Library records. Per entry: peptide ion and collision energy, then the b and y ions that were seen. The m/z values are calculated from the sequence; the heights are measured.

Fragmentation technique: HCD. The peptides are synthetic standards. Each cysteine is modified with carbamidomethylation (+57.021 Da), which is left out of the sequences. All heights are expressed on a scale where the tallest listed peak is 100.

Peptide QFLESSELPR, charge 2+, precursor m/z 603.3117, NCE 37
175.119:15% = y1
272.172:38% = y2
276.134:14% = b2
385.256:32% = y3
389.218:9% = b3
514.298:11% = y4
601.330:31% = y5
688.362:100% = y6
817.405:77% = y7
930.489:78% = y8
1077.557:10% = y9

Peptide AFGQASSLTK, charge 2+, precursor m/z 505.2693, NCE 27
147.113:3% = y1
219.113:36% = b2
248.160:4% = y2
276.134:6% = b3
361.245:2% = y3
367.706:3% = y7++
396.217:3% = y8++
404.193:5% = b4
448.277:4% = y4
469.751:16% = y9++
475.230:4% = b5
535.309:14% = y5
606.346:33% = y6
734.404:9% = y7
791.426:100% = y8
938.494:2% = y9

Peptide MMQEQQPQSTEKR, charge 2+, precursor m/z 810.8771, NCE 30
175.119:13% = y1
263.088:7% = b2
303.214:11% = y2
391.147:22% = b3
520.189:9% = b4
533.304:5% = y4
615.807:7% = y10++
620.336:11% = y5
648.248:9% = b5
679.837:24% = y11++
745.357:9% = y12++
776.307:16% = b6
845.448:100% = y7
973.506:24% = y8
1101.565:17% = y9
1230.607:19% = y10
1358.666:9% = y11

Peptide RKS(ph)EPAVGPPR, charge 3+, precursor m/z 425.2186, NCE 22
175.119:3% = y1
185.116:4% = y3++
213.627:5% = y4++
263.161:6% = y5++
272.172:4% = y2
285.203:2% = b2
291.126:3% = b4++
339.652:4% = b5++
347.206:16% = y7++
369.224:22% = y3
375.171:23% = b6++
424.705:29% = b7++
426.246:100% = y4
453.216:5% = b8++
525.314:45% = y5
581.244:6% = b4
596.352:8% = y6
693.404:3% = y7
749.334:9% = b6
848.403:2% = b7

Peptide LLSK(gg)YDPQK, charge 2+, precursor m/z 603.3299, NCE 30
147.113:10% = y1
227.175:24% = b2
275.171:3% = y2
314.207:3% = b3
372.224:79% = y3
446.730:4% = y6++
487.251:11% = y4
490.246:29% = y7++
546.788:17% = y8++
556.345:4% = b4
650.314:26% = y5
719.409:4% = b5
834.436:15% = b6
892.452:13% = y6
979.484:100% = y7
1059.547:3% = b8
1092.568:10% = y8

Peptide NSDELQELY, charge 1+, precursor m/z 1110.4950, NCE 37
182.081:19% = y1
202.082:100% = b2
295.165:10% = y2
317.109:75% = b3
446.152:94% = b4
559.236:16% = b5

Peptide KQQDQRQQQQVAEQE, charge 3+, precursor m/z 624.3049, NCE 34
148.060:56% = y1
276.119:26% = y2
500.246:20% = b4
520.765:13% = b8++
584.794:42% = b9++
648.824:100% = b10++
698.358:94% = b11++
733.877:92% = b12++
784.406:14% = b6
798.398:84% = b13++
862.427:11% = b14++

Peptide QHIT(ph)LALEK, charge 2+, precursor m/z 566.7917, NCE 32
147.113:100% = y1
266.125:28% = b2
276.155:28% = y2
379.209:13% = b3
389.239:35% = y3
460.277:34% = y4
502.762:30% = y8++
573.361:23% = y5
754.375:9% = y6
867.459:20% = y7

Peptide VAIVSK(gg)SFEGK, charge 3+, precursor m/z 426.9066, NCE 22
147.113:3% = y1
171.113:56% = b2
204.134:24% = y2
284.197:23% = b3
333.177:10% = y3
356.721:1% = b6++
383.265:7% = b4
405.211:7% = y6++
448.727:45% = y7++
480.245:15% = y4
498.261:77% = y8++
554.803:100% = y9++
567.277:45% = y5
590.322:65% = y10++
809.415:11% = y6
896.447:60% = y7
995.516:18% = y8

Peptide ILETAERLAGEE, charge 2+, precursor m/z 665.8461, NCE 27
227.175:78% = b2
356.218:23% = b3
457.266:11% = b4
488.241:2% = y9++
528.303:2% = b5
552.762:4% = y10++
609.304:7% = y11++
657.345:23% = b6
874.427:33% = y8
975.474:68% = y9
1104.517:100% = y10
1217.601:14% = y11

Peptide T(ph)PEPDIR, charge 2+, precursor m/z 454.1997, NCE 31
175.119:12% = y1
250.645:5% = y4++
279.074:2% = b2
288.203:100% = y2
363.693:11% = y6++
403.230:4% = y3
500.283:74% = y4
629.325:20% = y5
726.378:38% = y6

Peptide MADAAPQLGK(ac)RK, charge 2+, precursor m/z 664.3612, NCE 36
147.113:3% = y1
203.085:10% = b2
303.214:2% = y2
318.112:29% = b3
386.245:1% = y6++
389.149:12% = b4
434.772:31% = y7++
460.186:3% = b5
470.290:4% = y8++
473.319:1% = y3
505.809:3% = y9++
530.341:11% = y4
563.322:1% = y10++
598.841:2% = y11++
643.425:12% = y5
771.484:7% = y6
868.536:100% = y7
939.573:16% = y8
1010.611:8% = y9
1125.637:11% = y10
1196.675:4% = y11